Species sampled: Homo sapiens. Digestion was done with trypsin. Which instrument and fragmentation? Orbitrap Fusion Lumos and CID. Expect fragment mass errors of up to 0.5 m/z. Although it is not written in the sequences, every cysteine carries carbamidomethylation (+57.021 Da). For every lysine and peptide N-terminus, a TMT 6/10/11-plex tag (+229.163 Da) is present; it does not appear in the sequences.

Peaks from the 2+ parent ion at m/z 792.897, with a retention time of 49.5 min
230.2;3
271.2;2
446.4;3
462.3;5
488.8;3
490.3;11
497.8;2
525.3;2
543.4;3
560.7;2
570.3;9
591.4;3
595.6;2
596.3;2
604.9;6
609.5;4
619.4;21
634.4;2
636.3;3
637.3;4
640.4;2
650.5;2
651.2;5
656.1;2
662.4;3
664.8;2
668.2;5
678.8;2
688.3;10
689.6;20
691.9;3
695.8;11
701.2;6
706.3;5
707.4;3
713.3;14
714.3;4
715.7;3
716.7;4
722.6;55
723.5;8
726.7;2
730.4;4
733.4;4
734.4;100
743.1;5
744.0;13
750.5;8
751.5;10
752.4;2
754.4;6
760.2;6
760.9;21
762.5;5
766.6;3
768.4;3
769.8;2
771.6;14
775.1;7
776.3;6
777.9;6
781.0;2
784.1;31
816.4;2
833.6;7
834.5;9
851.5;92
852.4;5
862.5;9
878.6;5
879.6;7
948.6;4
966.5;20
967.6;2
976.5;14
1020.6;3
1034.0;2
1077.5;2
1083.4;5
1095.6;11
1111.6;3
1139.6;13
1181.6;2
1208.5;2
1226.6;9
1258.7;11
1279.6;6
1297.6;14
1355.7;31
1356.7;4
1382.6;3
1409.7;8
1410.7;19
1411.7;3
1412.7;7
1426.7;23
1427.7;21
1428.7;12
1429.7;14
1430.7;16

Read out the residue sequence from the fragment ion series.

The precursor sits at m/z 792.897 with charge 2+, so the neutral mass is 1583.779 Da.

Reading from the C-terminal end, the y series starts at water plus a proton (19.018):
y(n) 446.4: +427.4 = a gap, not read here
y(n) 609.5: +163.1 = Y
y(n) 851.5: +242.0 = maybe E + L/I, or N + Q; order not shown
y(n) 966.5: +115.0 = D
y(n) 1095.6: +129.1 = E
y(n) 1258.7: +163.1 = Y
From the end of the y ladder to the whole peptide (MH+): 326.1 = P with the terminal +229.16

b ions, from the N-terminus, starting at a proton (1.007):
b2 490.3: +489.3 = maybe E + M, or F + L/I, or L/I + M(+15.99), or P + Y, after taking off the terminal +229.16; order not shown
b3 619.4: +129.1 = E
b4 734.4: +115.0 = D
b5 862.5: +128.1 = Q
b6 976.5: +114.0 = N
b7 1139.6: +163.1 = Y
b8 1226.6: +87.0 = S
b9 1297.6: +71.0 = A
b10 1410.7: +113.1 = L/I
MH+ less water exceeds the last b ion by 156.1, corresponding to R

Sequence matched: PYEDQNYSALR (theoretical mass 1583.778 Da). Note that the steps do not separate L from I.

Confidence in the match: very high, 99%
Explained peaks: y2-NH3 at 271.2, y4 at 446.4, a2 at 462.3, b2 at 490.3, y5 at 609.5, b3 at 619.4, b4 at 734.4, p-H2O 2+ at 784.1, y7-NH3 or a5 at 834.5, y7 at 851.5, y7 M+1 at 852.4, b5 at 862.5, y8 at 966.5, y8 M+1 at 967.6, b6 at 976.5, y9-H2O at 1077.5, y9 at 1095.6, a7 at 1111.6, b7 at 1139.6, b8 at 1226.6, y10 at 1258.7, b9-H2O at 1279.6, b9 at 1297.6, b10 at 1410.7, b10 M+1 at 1411.7